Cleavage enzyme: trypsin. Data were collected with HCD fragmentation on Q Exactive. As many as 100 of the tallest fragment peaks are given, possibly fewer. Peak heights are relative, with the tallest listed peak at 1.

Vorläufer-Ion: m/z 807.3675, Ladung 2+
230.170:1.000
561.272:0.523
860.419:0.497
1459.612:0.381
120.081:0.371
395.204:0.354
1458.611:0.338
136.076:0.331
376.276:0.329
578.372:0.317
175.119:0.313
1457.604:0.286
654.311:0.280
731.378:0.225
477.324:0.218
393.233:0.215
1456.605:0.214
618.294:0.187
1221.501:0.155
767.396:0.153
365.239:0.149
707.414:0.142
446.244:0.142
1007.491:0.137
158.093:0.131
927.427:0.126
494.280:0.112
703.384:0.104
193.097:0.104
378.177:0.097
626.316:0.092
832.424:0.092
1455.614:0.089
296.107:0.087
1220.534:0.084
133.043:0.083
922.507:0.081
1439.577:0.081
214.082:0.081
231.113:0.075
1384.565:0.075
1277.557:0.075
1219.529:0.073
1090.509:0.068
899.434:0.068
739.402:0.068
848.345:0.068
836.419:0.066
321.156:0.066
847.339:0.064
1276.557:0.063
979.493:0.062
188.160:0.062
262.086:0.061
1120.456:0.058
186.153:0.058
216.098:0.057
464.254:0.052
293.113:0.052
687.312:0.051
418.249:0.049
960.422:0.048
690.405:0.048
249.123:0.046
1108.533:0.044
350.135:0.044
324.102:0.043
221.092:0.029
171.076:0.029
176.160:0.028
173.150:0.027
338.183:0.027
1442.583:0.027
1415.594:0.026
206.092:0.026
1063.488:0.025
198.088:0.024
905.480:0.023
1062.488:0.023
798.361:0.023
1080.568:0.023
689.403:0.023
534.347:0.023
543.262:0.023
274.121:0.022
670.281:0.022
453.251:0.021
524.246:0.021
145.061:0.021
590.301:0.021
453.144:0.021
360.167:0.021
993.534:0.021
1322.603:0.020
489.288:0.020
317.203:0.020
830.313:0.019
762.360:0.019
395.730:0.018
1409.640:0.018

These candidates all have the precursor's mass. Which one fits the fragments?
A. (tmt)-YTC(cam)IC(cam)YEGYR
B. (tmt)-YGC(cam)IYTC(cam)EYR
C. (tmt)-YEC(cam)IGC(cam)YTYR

(A)
Matched b and y ions per candidate: 16 for A, 5 for B and 5 for C.

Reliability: secure, 99%
Marked peaks: 133.043 [imm C(cam)]; 136.076 [imm Y]; 158.093 [y1-NH3]; 175.119 [y1]; 230.170 [whole tag]; 321.156 [y2-NH3]; 338.183 [y2]; 350.135 [internal YEG]; 365.239 [a1]; 378.177 [y3-NH3]; 393.233 [b1]; 395.204 [y3]; 453.144 [internal C(cam)YE]; 494.280 [b2]; 524.246 [y4]; 626.316 [a3]; 654.311 [b3]; 670.281 [y5-NH3]; 687.312 [y5]; 739.402 [a4]; 767.396 [b4]; 798.361 [prec-H2O++]; 830.313 [y6-NH3]; 847.339 [y6]; 848.345 [y6 13C]; 899.434 [a5]; 927.427 [b5]; 960.422 [y7]; 1120.456 [y8]; 1219.529 [b7]; 1220.534 [b7 13C]; 1221.501 [y9]; 1276.557 [b8]; 1277.557 [b8 13C]